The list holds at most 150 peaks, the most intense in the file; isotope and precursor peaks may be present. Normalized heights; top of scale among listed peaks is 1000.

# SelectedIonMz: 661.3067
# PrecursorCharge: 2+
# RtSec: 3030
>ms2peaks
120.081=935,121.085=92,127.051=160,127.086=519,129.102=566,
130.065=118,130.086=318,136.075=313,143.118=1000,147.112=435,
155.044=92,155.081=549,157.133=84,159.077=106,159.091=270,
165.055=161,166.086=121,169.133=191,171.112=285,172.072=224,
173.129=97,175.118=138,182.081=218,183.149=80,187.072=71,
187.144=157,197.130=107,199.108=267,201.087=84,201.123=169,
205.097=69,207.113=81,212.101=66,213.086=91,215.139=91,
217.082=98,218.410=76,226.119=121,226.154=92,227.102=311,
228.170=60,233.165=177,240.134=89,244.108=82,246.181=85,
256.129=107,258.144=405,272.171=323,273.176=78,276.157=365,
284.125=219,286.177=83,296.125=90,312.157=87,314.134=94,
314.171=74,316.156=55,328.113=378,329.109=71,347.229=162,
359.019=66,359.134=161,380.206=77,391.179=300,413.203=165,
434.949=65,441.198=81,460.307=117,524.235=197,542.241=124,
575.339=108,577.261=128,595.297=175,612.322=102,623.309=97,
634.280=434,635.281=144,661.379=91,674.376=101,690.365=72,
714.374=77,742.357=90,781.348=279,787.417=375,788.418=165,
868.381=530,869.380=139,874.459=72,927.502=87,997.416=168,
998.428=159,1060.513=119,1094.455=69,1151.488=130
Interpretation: GIGPESFGWDEK
Confidence: confident
Modified residues: none | Formula: C60H84N14O20 | Calculated monoisotopic mass: 1320.5986 Da | Intensity explained: 44% | Observed mass: 1320.599 Da | Cleavage: one end was not made by the enzyme
Annotation:
- F immonium, 120.08
- F immonium isotope, 121.09
- y1-H2O, 129.10
- y1-NH3, 130.09
- a2, 143.12
- y1, 147.11
- W immonium, 159.09
- b2, 171.11
- y2-H2O, 258.14
- y2, 276.16
- internal GPE, 284.13
- internal PES-H2O, 296.13
- internal PES, 314.13
- internal GWD, 359.13
- y3, 391.18
- y4, 577.26
- y5, 634.28
- y5 isotope, 635.28
- y6, 781.35
- y7, 868.38
- y7 isotope, 869.38
- y8, 997.42
- y8 isotope, 998.43
- y10, 1151.49

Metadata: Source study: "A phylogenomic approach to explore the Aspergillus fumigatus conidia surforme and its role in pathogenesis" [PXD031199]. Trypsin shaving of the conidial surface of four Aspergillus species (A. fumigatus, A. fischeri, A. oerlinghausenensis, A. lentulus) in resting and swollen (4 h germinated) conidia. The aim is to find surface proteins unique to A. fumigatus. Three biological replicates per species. Conditions of this sample: material: conidial surface peptides (trypsin shaving); medium: potato dextrose agar. Cleavage enzyme: trypsin. The instrument was Q Exactive HF.